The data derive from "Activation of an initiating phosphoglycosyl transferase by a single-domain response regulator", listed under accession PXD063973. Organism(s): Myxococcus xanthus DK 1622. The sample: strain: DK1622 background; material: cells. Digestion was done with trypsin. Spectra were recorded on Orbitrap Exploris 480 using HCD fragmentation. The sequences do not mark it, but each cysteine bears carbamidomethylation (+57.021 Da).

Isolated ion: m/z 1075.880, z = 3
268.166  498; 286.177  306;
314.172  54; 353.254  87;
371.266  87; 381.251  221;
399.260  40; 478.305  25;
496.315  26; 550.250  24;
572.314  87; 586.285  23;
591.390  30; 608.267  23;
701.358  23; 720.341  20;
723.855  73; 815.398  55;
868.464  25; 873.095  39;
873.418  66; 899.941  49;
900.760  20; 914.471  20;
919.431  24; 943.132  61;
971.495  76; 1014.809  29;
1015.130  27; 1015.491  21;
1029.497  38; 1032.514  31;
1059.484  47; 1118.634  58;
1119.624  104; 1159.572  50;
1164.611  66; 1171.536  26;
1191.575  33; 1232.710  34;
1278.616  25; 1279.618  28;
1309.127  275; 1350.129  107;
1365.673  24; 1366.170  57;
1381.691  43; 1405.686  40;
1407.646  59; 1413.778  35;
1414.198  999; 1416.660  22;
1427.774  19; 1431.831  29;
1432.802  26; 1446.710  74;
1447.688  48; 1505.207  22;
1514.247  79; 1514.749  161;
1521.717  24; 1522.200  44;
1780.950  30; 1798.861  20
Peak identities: 1414.198 is y(28)^2+; 268.166 is b(3)-H2O; 286.177 is b(3); 1309.127 is y(26)^2+; 381.251 is b(4)-H2O; 1514.749 is y(30)^2+ iso1; 572.314 is y(6); 371.266 is a(4); 1514.247 is y(30)^2+; 971.495 is y(10); 1446.710 is y(15); 723.855 is y(15)^2+; 1366.170 is y(27)^2+ iso1; 815.398 is y(8); 1159.572 is y(23)^2+; 899.941 is y(19)^2+; 399.260 is b(4); 1405.686 is y(28)-NH3^2+; 1191.575 is y(12); 591.390 is b(6)-H2O; 1279.618 is y(13) iso1; 496.315 is b(5); 1278.616 is y(13); 478.305 is b(5)-H2O; 1365.673 is y(27)^2+; 701.358 is y(7); 914.471 is y(9); 1798.861 is y(19); 1427.774 is b(13)
Proposed peptide: VVSIPLPSDAYREPPSAPASGYGVNEPAGTAR [90%]
PTMs: none
Molecular formula: C142H221N39O47
Calculated monoisotopic mass: 3224.6102 Da
Backbone bonds with an ion: 15 of 31
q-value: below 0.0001
Organism: Myxococcus xanthus
Observed mass: 3224.618 Da